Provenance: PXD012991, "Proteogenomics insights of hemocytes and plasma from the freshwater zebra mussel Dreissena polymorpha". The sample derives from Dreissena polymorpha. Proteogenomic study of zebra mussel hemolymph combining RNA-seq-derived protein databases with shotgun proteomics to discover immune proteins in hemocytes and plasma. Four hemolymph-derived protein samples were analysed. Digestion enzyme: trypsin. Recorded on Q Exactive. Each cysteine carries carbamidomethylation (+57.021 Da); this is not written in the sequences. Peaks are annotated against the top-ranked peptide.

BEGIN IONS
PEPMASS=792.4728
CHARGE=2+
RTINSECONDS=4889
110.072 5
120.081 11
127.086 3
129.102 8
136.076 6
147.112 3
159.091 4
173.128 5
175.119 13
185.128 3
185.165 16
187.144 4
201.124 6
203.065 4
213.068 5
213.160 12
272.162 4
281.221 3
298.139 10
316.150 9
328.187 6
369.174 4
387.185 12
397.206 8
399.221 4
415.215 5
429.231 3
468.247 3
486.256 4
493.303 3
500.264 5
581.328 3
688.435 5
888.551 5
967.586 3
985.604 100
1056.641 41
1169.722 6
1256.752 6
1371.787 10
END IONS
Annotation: 175.119 = y1, 688.435 = y6, 888.551 = y8, 985.604 = y9, 493.303 = y9++, 1056.641 = y10, 1169.722 = y11, 1256.752 = y12, 1371.787 = y13, 213.160 = b2, 328.187 = b3, 415.215 = b4, 967.586 = y9-H2O, 397.206 = b4-H2O, 581.328 = b6-H2O, 185.165 = a2, 173.128 = int(SL-CO), 185.128 = int(LA), 201.124 = int(SL), 203.065 = int(DS), 272.162 = int(SLA), 298.139 = int(DSL-H2O), 316.150 = int(DSL), 387.185 = int(DSLA), 399.221 = int(PSIT), 486.256 = int(PSITS)
Shortlist:
#1 LVDSLAPSITSILVR (confidence 0.99)
Chemical formula: C71H126N18O22
Mass error: +1.0 ppm
Share of listed intensity explained: 82%
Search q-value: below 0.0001
Measured neutral mass: 1582.931 Da
Residues whose order the peaks leave open: L1-V2, S8-I9, T10-V14